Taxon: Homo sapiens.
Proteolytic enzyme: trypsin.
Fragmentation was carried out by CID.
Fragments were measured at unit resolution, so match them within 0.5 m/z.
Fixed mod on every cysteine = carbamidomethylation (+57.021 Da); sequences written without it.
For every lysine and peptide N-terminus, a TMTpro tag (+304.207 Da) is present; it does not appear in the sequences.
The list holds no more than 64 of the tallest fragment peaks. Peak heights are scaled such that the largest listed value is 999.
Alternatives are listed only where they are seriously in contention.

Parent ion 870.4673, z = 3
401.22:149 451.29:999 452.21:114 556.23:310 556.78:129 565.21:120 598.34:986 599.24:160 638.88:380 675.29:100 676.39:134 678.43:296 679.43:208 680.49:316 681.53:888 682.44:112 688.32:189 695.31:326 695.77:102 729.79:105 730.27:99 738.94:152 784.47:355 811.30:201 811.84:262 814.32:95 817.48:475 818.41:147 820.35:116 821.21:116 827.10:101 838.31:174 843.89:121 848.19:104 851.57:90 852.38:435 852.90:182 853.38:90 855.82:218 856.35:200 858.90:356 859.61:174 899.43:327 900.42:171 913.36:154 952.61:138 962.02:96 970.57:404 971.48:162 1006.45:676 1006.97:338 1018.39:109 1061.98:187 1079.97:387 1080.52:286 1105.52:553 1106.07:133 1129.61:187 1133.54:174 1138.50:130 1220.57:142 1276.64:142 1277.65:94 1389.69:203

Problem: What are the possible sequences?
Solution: QAALEGPSAFLSYADWFK
Confidence in the match: 99%
Close rivals: nothing close

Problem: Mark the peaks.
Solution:
y_1: 451.29
y_2: 598.34
b_16++: 1006.45
b_5: 817.48
y_5: 970.57
b_17++: 1079.97
b_10++: 638.88
y_3: 784.47
y_4: 899.43
b_11++: 695.31
b_9-H2O++: 556.23
b_11: 1389.69
b_4: 688.32
b_9: 1129.61
y_6: 1133.54
y_12-H2O++: 859.61
y_4 iso1: 900.42
y_2 iso1: 599.24
b_15++: 913.36
b_12++: 738.94
b_5 iso1: 818.41
b_10: 1276.64
y_7: 1220.57
b_9++: 565.21
b_13++ or y_11++: 820.35
y_1 iso1: 452.21
b_10 iso1: 1277.65

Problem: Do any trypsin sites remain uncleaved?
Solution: Zero missed sites.